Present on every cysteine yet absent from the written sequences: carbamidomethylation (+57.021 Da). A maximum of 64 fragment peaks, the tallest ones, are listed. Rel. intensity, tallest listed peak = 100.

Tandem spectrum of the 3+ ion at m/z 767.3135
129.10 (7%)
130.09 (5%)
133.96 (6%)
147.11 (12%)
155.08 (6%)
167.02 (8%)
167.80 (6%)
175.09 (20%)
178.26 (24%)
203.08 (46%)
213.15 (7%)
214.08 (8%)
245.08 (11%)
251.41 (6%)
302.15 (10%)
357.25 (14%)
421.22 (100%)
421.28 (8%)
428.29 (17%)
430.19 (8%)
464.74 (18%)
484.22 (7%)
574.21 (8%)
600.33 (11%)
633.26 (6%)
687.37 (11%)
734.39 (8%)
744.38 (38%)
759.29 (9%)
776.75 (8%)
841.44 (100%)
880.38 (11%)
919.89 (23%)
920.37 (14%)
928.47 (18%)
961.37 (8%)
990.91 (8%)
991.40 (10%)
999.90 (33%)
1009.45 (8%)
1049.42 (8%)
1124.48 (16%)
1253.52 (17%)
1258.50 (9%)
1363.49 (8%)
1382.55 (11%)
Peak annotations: 147.11 [y1]; 1009.45 [y8]; 1124.48 [y9]; 1253.52 [y10]; 1382.55 [y11]; 919.89 [y16^2]; 999.90 [y17^2]; 1049.42 [y18^2]; 203.08 [b2]; 302.15 [b3]; 633.26 [b6]; 129.10 [y1-H2O]; 130.09 [y1-NH3]; 991.40 [y17-NH3^2]; 175.09 [a2]
Hits:
  MAVCGNGEVEEDEICDCGKK (confidence 90%)
Formula: C89H146N26O37S4 | Calculated monoisotopic mass: 2298.9225 Da | Mass error: -1.7 ppm | Species: Mus musculus | Measured neutral mass: 2298.919 Da

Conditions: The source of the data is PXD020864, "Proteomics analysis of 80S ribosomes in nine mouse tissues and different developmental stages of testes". In terms of species, the sample is from Mus musculus. Sample details: material: testis; time: adult; extract: 80S ribosome (monosome) proteins. The peptides result from digestion with trypsin. Acquisition: HCD on Orbitrap Fusion Lumos.